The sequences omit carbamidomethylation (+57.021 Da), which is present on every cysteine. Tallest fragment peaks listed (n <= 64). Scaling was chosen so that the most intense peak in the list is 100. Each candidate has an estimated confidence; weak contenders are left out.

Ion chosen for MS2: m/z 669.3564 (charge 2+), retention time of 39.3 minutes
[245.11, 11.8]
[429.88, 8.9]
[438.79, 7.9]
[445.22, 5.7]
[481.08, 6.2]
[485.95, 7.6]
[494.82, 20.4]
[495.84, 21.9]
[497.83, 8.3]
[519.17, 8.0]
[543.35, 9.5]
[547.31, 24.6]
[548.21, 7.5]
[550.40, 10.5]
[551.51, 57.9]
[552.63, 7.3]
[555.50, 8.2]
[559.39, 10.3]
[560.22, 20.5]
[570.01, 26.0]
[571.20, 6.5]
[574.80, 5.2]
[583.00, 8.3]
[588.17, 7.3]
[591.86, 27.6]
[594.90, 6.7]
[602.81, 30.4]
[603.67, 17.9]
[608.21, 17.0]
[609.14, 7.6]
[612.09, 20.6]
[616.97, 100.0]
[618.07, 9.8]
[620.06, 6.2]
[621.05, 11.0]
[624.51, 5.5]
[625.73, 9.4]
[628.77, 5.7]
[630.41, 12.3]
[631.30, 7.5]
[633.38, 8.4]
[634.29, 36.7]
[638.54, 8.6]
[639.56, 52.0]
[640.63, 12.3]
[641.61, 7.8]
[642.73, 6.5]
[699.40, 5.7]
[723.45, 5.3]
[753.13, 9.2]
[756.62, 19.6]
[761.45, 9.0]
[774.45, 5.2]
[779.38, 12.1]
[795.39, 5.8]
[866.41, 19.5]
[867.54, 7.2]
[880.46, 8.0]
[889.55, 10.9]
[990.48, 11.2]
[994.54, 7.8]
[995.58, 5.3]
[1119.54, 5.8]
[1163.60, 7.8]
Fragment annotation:
- y5+, 639.56
- y6+ +R, 795.39
- y7+ +A, 866.41
- y8+ +K, 994.54
- y8++, 497.83
- y9++ +V, 547.31
- y10++ +E, 612.09
- b2+ +DE, 245.11
- b5+ +VKA, 543.35
- b6+ +R, 699.40
- b8+ +YK, 990.48
- b8++, 495.84
- b9+ +E, 1119.54
- b10++ +I, 616.97
- y10-H2O++, 602.81
- b9-H2O++, 551.51
- y5+ 13C, 640.63
- y7+ 13C, 867.54
- y8+ 13C, 995.58
Sequences that fit:
- DEVKARYKEIS | 99%
Modifications: none; Precursor error: -0.3 ppm; Bonds covered: 9 of 10; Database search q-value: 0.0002; Precursor neutral mass: 1336.698 Da; Residues whose order the peaks leave open: Y7-K8

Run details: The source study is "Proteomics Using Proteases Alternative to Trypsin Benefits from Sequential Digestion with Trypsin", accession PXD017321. Source species: Schizosaccharomyces pombe OY26. Sample details: strain: oy26; material: whole cell lysate; extract: in-gel digest with AspN. Cleavage enzyme: Asp-N. The spectra come from LTQ Orbitrap Elite, and fragmentation was by CID. Low-resolution MS/MS; allow 0.5 m/z on fragment masses.